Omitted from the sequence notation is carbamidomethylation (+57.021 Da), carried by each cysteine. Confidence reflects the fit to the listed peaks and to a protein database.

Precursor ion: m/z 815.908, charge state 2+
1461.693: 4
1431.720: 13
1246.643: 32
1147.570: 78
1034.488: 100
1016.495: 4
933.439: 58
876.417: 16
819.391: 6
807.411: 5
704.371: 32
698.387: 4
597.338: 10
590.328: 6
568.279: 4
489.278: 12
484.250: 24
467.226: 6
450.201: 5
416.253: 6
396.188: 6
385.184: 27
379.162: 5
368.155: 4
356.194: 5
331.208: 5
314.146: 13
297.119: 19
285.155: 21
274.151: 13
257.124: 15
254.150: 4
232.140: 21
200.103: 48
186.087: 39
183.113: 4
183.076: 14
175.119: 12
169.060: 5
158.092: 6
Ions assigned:
175.119	y1
232.140	y2
331.208	y3
489.278	y5
590.328	y6
704.371	y7
819.391	y8
876.417	y9
933.439	y10
467.226	y10(2+)
1034.488	y11
1147.570	y12
1246.643	y13
1431.720	y15
200.103	b2
257.124	b3
385.184	b4
484.250	b5
597.338	b6
698.387	b7
158.092	y1-NH3
183.076	b2-NH3
368.155	b4-NH3
186.087	int. QG
285.155	int. GQV
314.146	int. QGQ
Top candidate: AQGQVITGGDNTGTVGR
Confidence in the match: very strong, 99%
Modified residues: none
Formula: C65H111N23O26
Bond coverage: 14 of 16
Protein's organism: Dictyostelium discoideum
Stretches of unproven order: A1-Q2, G13-T14

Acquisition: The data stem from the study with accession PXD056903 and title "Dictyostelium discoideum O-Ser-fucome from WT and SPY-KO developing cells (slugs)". Sample species: Dictyostelium discoideum. Recorded for this sample: strain: AX3; genotype: wild type; treatment: immunoprecipitation with anti-O-Ser-fucose antibody; extract: anti-FOS immunoprecipitate. Peptides were generated by digestion with trypsin. Note that the data were acquired on Q Exactive Plus with HCD fragmentation.